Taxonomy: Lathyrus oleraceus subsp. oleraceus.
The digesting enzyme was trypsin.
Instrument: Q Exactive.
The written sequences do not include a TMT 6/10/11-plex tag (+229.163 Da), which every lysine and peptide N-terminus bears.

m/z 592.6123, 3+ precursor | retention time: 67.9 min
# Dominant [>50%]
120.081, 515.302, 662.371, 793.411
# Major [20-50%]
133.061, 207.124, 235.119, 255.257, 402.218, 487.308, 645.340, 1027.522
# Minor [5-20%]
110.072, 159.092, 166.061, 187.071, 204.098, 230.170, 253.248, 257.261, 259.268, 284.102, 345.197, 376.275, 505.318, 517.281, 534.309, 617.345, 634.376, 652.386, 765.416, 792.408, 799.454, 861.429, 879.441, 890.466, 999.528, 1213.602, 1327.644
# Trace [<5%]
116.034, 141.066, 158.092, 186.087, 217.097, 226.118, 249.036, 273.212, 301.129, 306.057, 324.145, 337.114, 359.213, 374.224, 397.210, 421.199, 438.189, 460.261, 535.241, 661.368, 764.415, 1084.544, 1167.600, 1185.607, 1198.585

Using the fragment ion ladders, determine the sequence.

The precursor has m/z 592.6123 and charge 3+, which gives a neutral mass of 1774.815 Da.

The b series is read from the N-terminus and starts from a proton (1.007):
b1 345.197: +344.190 = D with the terminal +229.16
b2 402.218: +57.021 = G
b3 515.302: +113.084 = L/I
b4 662.371: +147.069 = F
b5 793.411: +131.040 = M
b6 890.466: +97.055 = P
b7 1027.522: +137.056 = H
b8 1213.602: +186.080 = W
b9 1327.644: +114.042 = N
Difference between MH+ less water and the last b ion: 430.17 = a gap, left open

These singly charged ions give only part of the sequence: DGLFMPHWN[gap 430.17]. L is written for L/I.

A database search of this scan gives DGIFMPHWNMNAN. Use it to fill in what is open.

MNAN accounts for the 430.17 gap (calc. 430.163).
The peptide's calculated mass is 1774.812 Da.

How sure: 99%
Peak assignments:
662.371: b4
793.411: b5
515.302: b3
120.081: immonium F
133.061: y1
487.308: a3
1027.522: b7
235.119: int(PH)
402.218: b2
207.124: int(PH-CO)
634.376: a4
1327.644: b9
765.416: a5
159.092: immonium W
999.528: a7
230.170: tag ion
110.072: immonium H
345.197: b1
187.071: y2-NH3
204.098: y2
1213.602: b8
890.466: b6
1185.607: a8
301.129: int(WN)
324.145: int(HW)
535.241: int(PHWN)
374.224: a2
186.087: y2-H2O
116.034: y1-NH3
421.199: int(PHW)
438.189: int(HWN)